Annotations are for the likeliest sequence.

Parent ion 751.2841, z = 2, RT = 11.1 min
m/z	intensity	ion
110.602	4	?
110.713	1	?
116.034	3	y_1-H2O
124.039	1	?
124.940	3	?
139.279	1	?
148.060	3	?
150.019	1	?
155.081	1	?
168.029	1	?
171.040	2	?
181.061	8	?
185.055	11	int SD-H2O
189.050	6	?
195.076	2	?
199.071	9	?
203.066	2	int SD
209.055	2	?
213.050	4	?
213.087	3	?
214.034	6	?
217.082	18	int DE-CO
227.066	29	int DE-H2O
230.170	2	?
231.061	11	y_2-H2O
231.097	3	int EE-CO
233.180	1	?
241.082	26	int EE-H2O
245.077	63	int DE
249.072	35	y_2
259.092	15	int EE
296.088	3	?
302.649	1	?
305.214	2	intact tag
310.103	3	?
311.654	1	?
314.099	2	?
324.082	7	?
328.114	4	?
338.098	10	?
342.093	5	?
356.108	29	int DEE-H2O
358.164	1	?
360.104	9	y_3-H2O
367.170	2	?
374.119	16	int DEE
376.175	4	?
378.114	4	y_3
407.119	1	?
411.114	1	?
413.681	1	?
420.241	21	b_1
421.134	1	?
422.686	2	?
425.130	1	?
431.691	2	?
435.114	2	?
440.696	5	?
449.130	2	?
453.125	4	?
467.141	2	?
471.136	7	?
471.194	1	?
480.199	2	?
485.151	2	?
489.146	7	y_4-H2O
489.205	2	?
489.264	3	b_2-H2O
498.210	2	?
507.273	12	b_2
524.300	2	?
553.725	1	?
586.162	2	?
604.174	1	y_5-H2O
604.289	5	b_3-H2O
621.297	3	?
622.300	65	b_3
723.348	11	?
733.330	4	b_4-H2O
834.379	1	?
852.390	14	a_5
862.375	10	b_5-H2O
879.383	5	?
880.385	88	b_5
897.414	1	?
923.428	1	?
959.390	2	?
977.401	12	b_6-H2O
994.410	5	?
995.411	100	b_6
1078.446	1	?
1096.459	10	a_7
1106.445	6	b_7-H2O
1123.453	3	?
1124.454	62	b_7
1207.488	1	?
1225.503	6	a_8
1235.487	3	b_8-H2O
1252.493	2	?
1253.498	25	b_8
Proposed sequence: (tmtpro)-DSDEEDEEDD, probability 99%
Modified residues: a TMTpro tag on the N-terminus
Formula: C51[13C]7H85N11[15N]2O33
Theoretical neutral mass: 1500.5548 Da
Mass error: -0.8 ppm
Intensity explained: 80%
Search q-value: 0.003
Protein: Calcium-dependent secretion activator 1 (Cadps, Q80TJ1)

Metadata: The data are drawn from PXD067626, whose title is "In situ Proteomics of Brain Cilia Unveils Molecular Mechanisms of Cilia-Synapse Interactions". Sample: Mus musculus. Experimental condition: extract: streptavidin-enriched biotinylated proteins. Protease for the digest: trypsin. How were the ions fragmented? By HCD.